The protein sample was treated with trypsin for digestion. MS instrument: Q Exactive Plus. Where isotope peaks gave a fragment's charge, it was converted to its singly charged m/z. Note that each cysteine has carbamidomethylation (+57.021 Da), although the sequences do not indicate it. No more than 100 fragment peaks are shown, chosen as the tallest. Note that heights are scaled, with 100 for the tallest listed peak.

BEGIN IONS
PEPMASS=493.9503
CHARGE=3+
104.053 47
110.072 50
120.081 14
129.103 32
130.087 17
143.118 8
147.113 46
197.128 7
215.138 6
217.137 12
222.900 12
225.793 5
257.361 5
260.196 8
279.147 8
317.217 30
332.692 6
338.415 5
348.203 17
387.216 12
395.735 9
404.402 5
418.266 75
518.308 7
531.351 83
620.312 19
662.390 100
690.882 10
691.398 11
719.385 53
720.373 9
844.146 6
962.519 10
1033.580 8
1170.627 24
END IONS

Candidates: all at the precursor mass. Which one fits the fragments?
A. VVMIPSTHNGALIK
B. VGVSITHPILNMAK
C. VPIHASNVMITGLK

C
The number of matched b and y ions is 3 for A, 2 for B and 12 for C.

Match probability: 99%
Peak labels: 147.113 y1 | 260.196 y2 | 317.217 y3 | 418.266 y4 | 531.351 y5 | 662.390 y6 | 1033.580 y10 | 1170.627 y11 | 690.882 y13^2+ | 197.128 b2 | 518.308 b5 | 719.385 b7 | 129.103 y1-18 | 130.087 y1-17 | 215.138 internal IT | 348.203 internal PIH | 620.312 internal PIHASN | 104.053 M immonium | 110.072 H immonium